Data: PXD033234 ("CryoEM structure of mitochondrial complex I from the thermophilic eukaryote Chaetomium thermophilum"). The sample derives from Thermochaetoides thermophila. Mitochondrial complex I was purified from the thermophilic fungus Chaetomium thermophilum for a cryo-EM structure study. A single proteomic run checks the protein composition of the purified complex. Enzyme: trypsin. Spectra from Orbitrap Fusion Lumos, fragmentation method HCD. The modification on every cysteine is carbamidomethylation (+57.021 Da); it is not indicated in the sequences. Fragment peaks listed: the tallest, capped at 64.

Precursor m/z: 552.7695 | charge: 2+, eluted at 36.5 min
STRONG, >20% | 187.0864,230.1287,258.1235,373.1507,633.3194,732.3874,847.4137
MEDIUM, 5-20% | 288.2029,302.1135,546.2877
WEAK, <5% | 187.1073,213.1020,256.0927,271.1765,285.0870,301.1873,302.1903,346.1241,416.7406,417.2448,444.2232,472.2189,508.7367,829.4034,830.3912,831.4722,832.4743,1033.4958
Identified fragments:
* 187.1073 = internal-VS
* 230.1287 = a2
* 258.1235 = b2
* 271.1765 = y2-17
* 288.2029 = y2
* 302.1135 = internal-WD
* 346.1241 = internal-SEE
* 373.1507 = b3
* 417.2448 = y3
* 444.2232 = a4
* 472.2189 = b4
* 508.7367 = y8-17^2
* 546.2877 = y4
* 633.3194 = y5
* 732.3874 = y6
* 829.4034 = y7-18
* 830.3912 = y7-17
* 847.4137 = y7
* 1033.4958 = y8
ID: AWDVSEELR - firm, 99%
Modifications: none | Monoisotopic mass: 1103.5247 Da | Share of listed intensity explained: 87% | Species: Chaetomium thermophilum | Order taken from the database: L8-R9